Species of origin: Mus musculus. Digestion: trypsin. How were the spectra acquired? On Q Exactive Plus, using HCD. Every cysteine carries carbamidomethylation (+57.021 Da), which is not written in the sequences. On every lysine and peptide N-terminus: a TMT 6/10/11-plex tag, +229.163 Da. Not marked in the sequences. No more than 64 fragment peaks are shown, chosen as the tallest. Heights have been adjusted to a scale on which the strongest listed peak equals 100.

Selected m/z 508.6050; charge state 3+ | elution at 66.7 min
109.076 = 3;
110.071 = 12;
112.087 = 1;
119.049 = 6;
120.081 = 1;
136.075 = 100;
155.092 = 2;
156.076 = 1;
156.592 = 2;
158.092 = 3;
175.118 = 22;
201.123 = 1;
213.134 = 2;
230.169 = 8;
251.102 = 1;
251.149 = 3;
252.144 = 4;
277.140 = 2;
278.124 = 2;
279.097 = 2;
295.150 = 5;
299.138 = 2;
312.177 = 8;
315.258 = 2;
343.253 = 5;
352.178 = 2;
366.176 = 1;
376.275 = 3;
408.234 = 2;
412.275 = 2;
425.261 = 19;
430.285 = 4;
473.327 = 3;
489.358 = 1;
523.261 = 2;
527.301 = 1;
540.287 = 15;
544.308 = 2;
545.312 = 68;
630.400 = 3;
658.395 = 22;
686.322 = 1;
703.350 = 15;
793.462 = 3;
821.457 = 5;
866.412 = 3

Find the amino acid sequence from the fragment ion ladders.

Charge 3+ and m/z 508.6050 put the neutral mass of the precursor at 1522.793 Da.

y ladder (C-terminus first), start = water + proton (19.018):
y1 175.118: +156.100 = R
y2 312.177: +137.059 = H
y3 425.261: +113.084 = L/I
y4 540.287: +115.026 = D
y5 703.350: +163.063 = Y
y6 866.412: +163.062 = Y
Final y -> MH+: 657.39 = an unread stretch

b-ion series, N-terminus onward, starting at 1.007 (a proton):
b1 343.253: +342.246 = L/I with the terminal +229.16
b2 430.285: +87.032 = S
b3 545.312: +115.027 = D
b4 658.395: +113.083 = L/I
b5 821.457: +163.062 = Y

The peptide comes out as LSDLYYDIHR, calculated mass 1522.798 Da. The mass differences alone cannot distinguish L from I.

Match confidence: 99%
Ion assignments: 175.118: y1; 312.177: y2; 156.592: y2^2; 425.261: y3; 213.134: y3^2; 540.287: y4; 703.350: y5; 352.178: y5^2; 866.412: y6; 343.253: b1; 430.285: b2; 545.312: b3; 658.395: b4; 821.457: b5; 158.092: y1-NH3; 295.150: y2-NH3; 408.234: y3-NH3; 523.261: y4-NH3; 686.322: y5-NH3; 412.275: b2-H2O; 527.301: b3-H2O; 315.258: a1; 630.400: a4; 793.462: a5; 251.102: int. YD-CO; 251.149: int. IH; 279.097: int. YD; 366.176: int. DIH; 110.071: Imm-H; 112.087: Imm-R-NH3; 136.075: Imm-Y; 230.169: tag ion